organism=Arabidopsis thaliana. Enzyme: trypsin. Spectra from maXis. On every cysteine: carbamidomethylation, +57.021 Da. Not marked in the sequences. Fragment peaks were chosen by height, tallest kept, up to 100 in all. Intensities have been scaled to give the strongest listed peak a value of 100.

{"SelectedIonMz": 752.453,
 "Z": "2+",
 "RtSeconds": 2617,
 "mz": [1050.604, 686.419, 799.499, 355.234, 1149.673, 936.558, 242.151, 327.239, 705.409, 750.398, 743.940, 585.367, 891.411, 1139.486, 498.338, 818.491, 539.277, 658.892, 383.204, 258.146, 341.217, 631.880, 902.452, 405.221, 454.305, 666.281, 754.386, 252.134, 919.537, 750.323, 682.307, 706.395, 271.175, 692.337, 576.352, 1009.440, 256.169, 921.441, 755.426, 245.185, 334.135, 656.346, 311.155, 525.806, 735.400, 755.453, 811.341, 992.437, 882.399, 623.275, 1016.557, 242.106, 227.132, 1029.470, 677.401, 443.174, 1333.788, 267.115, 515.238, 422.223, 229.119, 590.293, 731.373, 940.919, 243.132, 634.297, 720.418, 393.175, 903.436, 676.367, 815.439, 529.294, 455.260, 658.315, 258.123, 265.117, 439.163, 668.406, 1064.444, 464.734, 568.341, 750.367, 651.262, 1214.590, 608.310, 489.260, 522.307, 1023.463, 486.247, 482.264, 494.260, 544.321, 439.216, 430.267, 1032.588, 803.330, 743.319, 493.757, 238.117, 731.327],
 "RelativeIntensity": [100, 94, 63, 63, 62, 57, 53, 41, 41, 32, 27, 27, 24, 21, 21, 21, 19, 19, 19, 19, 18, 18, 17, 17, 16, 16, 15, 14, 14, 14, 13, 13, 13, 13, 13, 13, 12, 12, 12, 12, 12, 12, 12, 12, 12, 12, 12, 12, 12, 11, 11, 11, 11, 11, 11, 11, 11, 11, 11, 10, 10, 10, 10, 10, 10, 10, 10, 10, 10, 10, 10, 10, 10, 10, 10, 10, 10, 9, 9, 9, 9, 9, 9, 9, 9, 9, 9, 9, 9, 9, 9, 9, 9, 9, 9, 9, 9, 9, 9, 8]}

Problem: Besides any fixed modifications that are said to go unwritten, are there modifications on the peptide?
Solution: No.

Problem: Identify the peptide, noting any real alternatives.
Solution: AVALVNHLTSPLLR (prob. 99%)

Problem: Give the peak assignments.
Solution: y9+ = 1050.604, y6+ = 686.419, y7+ = 799.499, b4+ = 355.234, y10+ = 1149.673, y8+ = 936.558, b3+ = 242.151, a4+ = 327.239, b7+ = 705.409, precursor-NH3++ = 743.940, y5+ = 585.367, y4+ = 498.338, b8+ = 818.491, y12-NH3++ = 658.892, y11++ = 631.880, b5+ = 454.305, b9+ = 919.537, y2-NH3+ = 271.175, y9++ = 525.806, y12+ = 1333.788, y6-H2O+ = 668.406, b6+ = 568.341, y9-H2O+ = 1032.588

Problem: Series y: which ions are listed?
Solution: y4, y5, y6, y7, y8, y9, y10, y11 and y12.

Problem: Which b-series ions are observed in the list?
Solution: b3, b4, b5, b6, b7, b8 and b9.

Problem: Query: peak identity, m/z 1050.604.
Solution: The signal at m/z 1050.604 is annotated y9+: the last 9 residues (NHLTSPLLR), charge 1+.

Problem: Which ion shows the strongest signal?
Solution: Ion y9+ is the peak at m/z 1050.604: the last 9 residues (NHLTSPLLR), charge 1+.